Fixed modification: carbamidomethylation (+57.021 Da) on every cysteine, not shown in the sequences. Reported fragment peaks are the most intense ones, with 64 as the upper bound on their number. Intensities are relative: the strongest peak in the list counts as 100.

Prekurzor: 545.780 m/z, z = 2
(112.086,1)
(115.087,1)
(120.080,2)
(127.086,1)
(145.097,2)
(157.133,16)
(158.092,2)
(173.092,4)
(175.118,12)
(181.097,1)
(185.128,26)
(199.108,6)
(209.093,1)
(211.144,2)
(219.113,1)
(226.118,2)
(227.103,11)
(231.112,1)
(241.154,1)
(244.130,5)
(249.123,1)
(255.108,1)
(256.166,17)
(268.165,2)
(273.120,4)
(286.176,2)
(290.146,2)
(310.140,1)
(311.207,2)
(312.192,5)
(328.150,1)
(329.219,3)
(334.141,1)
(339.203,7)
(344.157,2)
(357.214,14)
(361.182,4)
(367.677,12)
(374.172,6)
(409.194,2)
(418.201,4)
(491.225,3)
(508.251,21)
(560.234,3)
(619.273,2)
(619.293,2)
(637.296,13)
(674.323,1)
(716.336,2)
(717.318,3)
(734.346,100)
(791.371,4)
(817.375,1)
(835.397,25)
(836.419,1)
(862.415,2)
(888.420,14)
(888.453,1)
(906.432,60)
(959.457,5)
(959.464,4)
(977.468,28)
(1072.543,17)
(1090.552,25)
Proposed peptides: {"IAATPEFADR": "99%"}
PTMs: none; Elemental formula: C48H75N13O16; Bond coverage: 9 of 9; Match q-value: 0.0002; Observed mass: 1089.545 Da; Stretches of unproven order: none
Fragment assignments: 112.086 immonium R-NH3, 120.080 immonium F, 145.097 AT-CO internal, 157.133 a2, 158.092 y1-NH3, 173.092 AT internal, 175.118 y1, 181.097 TP-H2O internal, 185.128 b2, 199.108 TP internal, 209.093 PE-H2O internal, 219.113 FA internal, 226.118 AAT-H2O internal, 227.103 PE internal, 244.130 AAT internal, 256.166 b3, 273.120 y2-NH3, 290.146 y2, 310.140 TPE-H2O internal, 328.150 TPE internal, 329.219 a4, 334.141 FAD internal, 339.203 b4-H2O, 344.157 y3-NH3, 357.214 b4, 361.182 y3, 367.677 y6²⁺, 374.172 PEF internal, 409.194 y7-H2O²⁺, 418.201 y7²⁺, 491.225 y4-NH3, 508.251 y4, 560.234 PEFAD internal, 637.296 y5, 716.336 y6-H2O, 717.318 y6-NH3, 734.346 y6, 835.397 y7, 888.420 y8-H2O, 906.432 y8, 959.457 y9-H2O, 977.468 y9, 1090.552 p

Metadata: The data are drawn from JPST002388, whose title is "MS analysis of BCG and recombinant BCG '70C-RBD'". Recorded for this sample: organism: Mycobacterium bovis BCG; medium: Sauton medium; extract: SDS-PAGE gel band, in-gel trypsin digest. The proteins had been digested by trypsin. Measured on TripleTOF 5600.